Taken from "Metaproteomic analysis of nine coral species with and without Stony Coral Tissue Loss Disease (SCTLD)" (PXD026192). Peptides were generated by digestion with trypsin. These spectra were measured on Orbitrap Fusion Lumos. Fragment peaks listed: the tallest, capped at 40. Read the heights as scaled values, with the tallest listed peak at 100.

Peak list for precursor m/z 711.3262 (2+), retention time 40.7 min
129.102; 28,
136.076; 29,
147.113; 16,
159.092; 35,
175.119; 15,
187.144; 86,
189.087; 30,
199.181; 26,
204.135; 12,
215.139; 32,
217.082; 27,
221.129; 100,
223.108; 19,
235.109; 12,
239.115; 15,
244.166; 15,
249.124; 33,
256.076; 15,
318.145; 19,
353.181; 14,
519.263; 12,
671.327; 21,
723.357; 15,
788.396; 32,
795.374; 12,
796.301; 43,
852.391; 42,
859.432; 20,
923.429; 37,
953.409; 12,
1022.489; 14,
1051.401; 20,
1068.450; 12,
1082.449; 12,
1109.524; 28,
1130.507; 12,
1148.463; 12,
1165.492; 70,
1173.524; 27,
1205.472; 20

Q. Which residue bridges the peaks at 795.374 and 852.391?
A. Peak-to-peak difference 57.017; matches glycine (G), residue mass 57.021.

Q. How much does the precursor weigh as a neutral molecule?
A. 1420.638 Da, obtained as 2 × (m/z − 1.00728).

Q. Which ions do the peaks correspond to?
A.
147.113,y1+ +K
244.166,y2+ +P
519.263,y4+ +M[Oxidation]Q
795.374,y6+ +FE
852.391,y7+ +G
923.429,y8+ +A
1173.524,y10+ +SY
249.124,b2+ +TF
129.102,y1-H2O+
788.396,y7-CH4SO+
859.432,y8-CH4SO+
1022.489,y9-CH4SO+
1109.524,y10-CH4SO+
318.145,b3-H2O+
221.129,a2+
136.076,immonium Y

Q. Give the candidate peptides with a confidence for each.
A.
#1 TFSYAGFEM[Oxidation]QPK - almost certain

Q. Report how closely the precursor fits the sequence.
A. The error is +3.2 ppm relative to the theoretical m/z of 711.3239.

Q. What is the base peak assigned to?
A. At m/z 221.129: a2+, corresponding to the first 2 residues (TF), charge 1+, minus CO.

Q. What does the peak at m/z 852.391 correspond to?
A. The peak at m/z 852.391 is y7+: the last 7 residues (GFEMQPK), charge 1+.